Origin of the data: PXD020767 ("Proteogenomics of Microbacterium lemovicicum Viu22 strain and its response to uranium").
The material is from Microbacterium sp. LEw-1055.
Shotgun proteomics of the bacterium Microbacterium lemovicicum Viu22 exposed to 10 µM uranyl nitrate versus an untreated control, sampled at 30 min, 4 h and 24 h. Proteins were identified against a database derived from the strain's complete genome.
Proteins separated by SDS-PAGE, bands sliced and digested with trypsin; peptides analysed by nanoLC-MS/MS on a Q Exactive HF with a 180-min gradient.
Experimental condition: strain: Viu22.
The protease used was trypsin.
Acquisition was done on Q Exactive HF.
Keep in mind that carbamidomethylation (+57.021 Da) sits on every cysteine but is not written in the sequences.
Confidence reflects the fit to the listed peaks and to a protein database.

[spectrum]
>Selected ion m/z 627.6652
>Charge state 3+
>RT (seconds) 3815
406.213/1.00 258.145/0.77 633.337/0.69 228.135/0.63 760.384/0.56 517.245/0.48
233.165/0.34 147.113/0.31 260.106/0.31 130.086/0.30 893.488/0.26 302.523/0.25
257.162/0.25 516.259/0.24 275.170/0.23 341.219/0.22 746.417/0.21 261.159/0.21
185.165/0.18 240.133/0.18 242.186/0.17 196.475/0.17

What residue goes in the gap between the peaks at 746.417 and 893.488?
The peaks are 147.071 apart, matching phenylalanine (F) with residue mass 147.068.

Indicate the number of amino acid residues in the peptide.
Residues: 16.

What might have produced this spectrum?
LKETSSNVEFLVQMQK (confidence 99%)

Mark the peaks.
| m/z | ion |
|---|---|
| 130.086 | y1-NH3 |
| 147.113 | y1 |
| 228.135 | int VQ |
| 233.165 | int FL-CO |
| 242.186 | b2 |
| 257.162 | y2-H2O |
| 258.145 | y2-NH3 |
| 260.106 | int QM |
| 261.159 | int FL |
| 275.170 | y2 |
| 341.219 | int LVQ |
| 406.213 | y3 |
| 516.259 | y4-H2O |
| 517.245 | y4-NH3 |
| 633.337 | y5 |
| 746.417 | y6 |
| 760.384 | b7 |
| 893.488 | y7 |

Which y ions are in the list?
y1, y2, y3, y5, y6 and y7.

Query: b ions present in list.
b2 and b7.

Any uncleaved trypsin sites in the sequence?
1 missed, following K2.

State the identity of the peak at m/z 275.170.
m/z 275.170 corresponds to y2, i.e. the last 2 residues (QK), charge 1+.